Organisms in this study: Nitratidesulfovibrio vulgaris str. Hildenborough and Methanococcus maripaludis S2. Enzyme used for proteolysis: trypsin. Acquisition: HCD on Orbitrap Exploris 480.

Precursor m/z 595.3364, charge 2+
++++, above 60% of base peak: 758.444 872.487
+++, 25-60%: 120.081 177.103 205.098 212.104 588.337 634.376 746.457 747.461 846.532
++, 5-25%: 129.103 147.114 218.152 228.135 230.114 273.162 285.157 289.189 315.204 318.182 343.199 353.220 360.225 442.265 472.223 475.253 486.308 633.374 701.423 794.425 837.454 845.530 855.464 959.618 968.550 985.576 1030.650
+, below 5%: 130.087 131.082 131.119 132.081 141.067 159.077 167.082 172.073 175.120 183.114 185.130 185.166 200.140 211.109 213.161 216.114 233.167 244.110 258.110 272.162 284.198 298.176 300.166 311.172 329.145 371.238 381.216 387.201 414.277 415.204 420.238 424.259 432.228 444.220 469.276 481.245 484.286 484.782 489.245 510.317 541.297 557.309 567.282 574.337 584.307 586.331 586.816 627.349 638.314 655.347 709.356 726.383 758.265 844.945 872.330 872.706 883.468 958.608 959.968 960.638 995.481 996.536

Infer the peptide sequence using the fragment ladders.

The precursor ion at m/z 595.3364 carries charge 2+, so its neutral mass is 1188.658 Da.

From a start of water plus a proton (19.018), the y ions read from the C-terminal end:
y1 147.114: +128.096 = K
y2 218.152: +71.038 = A
y3 289.189: +71.037 = A
y4 360.225: +71.036 = A
y5 475.253: +115.028 = D
y6 588.337: +113.084 = L/I
y7 701.423: +113.086 = L/I
y8 758.444: +57.021 = G
y9 872.487: +114.043 = N
y10 985.576: +113.089 = L/I
The whole peptide (MH+) lies 204.09 above the last y ion, matching a mass that would fit F + G

b series, read from the N-terminus, beginning at a proton (1.007):
b2 205.098: +204.091 = a mass that would fit F + G
b3 318.182: +113.084 = L/I
b4 432.228: +114.046 = N
b5 489.245: +57.017 = G

The steps fix [204.091]LNGLLDAAAK, where a mass stands for residues that they leave open. L = Leu or Ile.

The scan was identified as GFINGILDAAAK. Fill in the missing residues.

204.091: GF, 204.090 by calculation
The whole peptide comes to 1188.650 Da, against 1188.658 measured.

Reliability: very strong, 99%
Annotated peaks: 147.114 = y1 | 218.152 = y2 | 289.189 = y3 | 360.225 = y4 | 475.253 = y5 | 588.337 = y6 | 701.423 = y7 | 758.444 = y8 | 872.487 = y9 | 985.576 = y10 | 205.098 = b2 | 318.182 = b3 | 432.228 = b4 | 489.245 = b5 | 129.103 = y1-H2O | 130.087 = y1-NH3 | 200.140 = y2-H2O | 272.162 = y3-NH3 | 343.199 = y4-NH3 | 855.464 = y9-NH3 | 968.550 = y10-NH3 | 484.286 = y10-H2O(2+) | 484.782 = y10-NH3(2+) | 415.204 = b4-NH3 | 472.223 = b5-NH3 | 883.468 = b9-H2O | 177.103 = a2 | 586.331 = p-H2O(2+) | 586.816 = p-NH3(2+) | 172.073 = internal-NG | 228.135 = internal-IN | 258.110 = internal-DAA | 284.198 = internal-GIL | 285.157 = internal-ING | 329.145 = internal-DAAA | 120.081 = immonium F
Probable co-eluting peptide: ASALVIFPTIR (2+), giving 159.077 = b2 | 175.120 = y1 | 230.114 = b3 | 442.265 = b5 | 486.308 = y4 | 633.374 = y5 | 746.457 = y6 | 845.530 = y7 | 958.608 = y8